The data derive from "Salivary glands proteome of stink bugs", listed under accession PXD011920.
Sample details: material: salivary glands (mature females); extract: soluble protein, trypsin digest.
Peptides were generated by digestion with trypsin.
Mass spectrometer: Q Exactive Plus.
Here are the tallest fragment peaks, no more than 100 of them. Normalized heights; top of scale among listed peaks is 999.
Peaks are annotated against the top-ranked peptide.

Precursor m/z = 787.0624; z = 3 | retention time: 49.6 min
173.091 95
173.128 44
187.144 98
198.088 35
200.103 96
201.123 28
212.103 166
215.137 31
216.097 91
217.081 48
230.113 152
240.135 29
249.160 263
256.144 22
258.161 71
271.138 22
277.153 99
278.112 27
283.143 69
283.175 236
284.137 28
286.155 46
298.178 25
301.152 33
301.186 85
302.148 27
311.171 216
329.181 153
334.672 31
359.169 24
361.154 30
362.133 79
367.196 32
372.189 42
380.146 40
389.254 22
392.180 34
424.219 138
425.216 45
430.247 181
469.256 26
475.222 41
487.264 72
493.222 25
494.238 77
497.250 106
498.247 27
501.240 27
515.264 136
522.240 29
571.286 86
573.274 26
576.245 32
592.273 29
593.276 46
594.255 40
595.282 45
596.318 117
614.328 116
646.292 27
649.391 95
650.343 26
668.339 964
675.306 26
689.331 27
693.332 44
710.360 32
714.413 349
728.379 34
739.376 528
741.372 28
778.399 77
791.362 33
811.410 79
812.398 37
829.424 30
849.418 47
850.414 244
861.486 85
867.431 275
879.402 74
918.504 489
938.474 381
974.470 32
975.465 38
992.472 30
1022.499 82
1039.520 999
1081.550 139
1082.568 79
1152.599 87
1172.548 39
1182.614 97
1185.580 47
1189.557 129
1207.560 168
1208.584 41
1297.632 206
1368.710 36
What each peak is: 173.091 (int. TA), 173.128 (int. TV-CO), 187.144 (int. TI-CO), 198.088 (int. NT-H2O), 200.103 (int. AQ), 201.123 (int. TV), 212.103 (b3-H2O), 215.137 (int. TI), 216.097 (int. NT), 230.113 (b3), 258.161 (int. VW-CO), 271.138 (int. AQA), 278.112 (int. YN), 286.155 (int. VW), 301.152 (int. TAQ), 301.186 (a4), 302.148 (int. PFG), 311.171 (b4-H2O), 329.181 (b4), 334.672 (y6(2+)), 359.169 (int. PFGG), 367.196 (y3), 372.189 (int. TAQA), 424.219 (y4), 487.264 (a5), 497.250 (b5-H2O), 515.264 (b5), 571.286 (y5), 596.318 (b6-H2O), 614.328 (b6), 668.339 (y6), 710.360 (b7-H2O), 728.379 (b7), 739.376 (y7), 811.410 (b8-H2O), 812.398 (b8-NH3), 829.424 (b8), 850.414 (y8-NH3), 867.431 (y8), 938.474 (y9), 974.470 (b9-H2O), 975.465 (b9-NH3), 992.472 (b9), 1022.499 (y10-NH3), 1039.520 (y10), 1152.599 (y11), 1189.557 (b11-H2O), 1207.560 (b11)
Assignment: AGTVWVNTYNTITAQAPFGGYK
Confidence in the match: firm
PTMs: none; Chemical formula: C109H159N27O32; Theoretical neutral mass: 2358.1644 Da; Intensity explained: 63%; Cleavages seen: 16 of 21; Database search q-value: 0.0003; Precursor neutral mass: 2358.165 Da